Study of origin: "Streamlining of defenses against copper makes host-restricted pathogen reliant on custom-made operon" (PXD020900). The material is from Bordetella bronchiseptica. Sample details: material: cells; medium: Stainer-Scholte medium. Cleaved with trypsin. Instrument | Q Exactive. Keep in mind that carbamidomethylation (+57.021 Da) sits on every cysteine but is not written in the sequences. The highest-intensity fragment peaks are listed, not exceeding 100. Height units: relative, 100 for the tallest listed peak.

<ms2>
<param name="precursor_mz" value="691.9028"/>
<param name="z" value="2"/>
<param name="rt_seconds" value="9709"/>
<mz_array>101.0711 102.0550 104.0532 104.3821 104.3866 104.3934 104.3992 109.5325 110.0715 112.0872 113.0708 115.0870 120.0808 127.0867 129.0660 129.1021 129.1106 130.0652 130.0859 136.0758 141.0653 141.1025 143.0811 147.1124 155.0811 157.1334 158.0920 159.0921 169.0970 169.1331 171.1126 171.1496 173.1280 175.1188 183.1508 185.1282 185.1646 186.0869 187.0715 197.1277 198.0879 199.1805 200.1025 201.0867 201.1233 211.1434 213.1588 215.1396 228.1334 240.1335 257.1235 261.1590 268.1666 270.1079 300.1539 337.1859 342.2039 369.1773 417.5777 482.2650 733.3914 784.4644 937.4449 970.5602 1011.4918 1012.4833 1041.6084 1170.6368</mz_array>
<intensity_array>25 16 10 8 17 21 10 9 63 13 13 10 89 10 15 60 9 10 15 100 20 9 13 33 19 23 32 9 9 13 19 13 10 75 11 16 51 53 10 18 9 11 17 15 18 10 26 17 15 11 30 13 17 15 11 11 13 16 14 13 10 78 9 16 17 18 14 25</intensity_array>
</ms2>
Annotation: 101.0711 = immonium Q | 102.0550 = immonium E | 112.0872 = immonium R-NH3 | 158.0920 = y(1)-NH3 | 175.1188 = y(1) | 185.1646 = a(2) | 213.1588 = b(2) | 300.1539 = VEA internal | 342.2039 = b(3) | 482.2650 = b(5)-H2O | 784.4644 = y(7) | 970.5602 = y(9) | 1041.6084 = y(10) | 1170.6368 = y(11)
Candidate peptides:
1) IVEASVPSLQLAR | 0.90
Theoretical neutral mass: 1381.7929 Da; Precursor error: -1.3 ppm; Cleavages seen: 5 of 12; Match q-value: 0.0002; Protein: Spermidine/putrescine import ATP-binding protein PotA (potA, A0ABR4RII3); Residues: 339-351; Taxon: Bordetella bronchiseptica; Precursor neutral mass: 1381.791 Da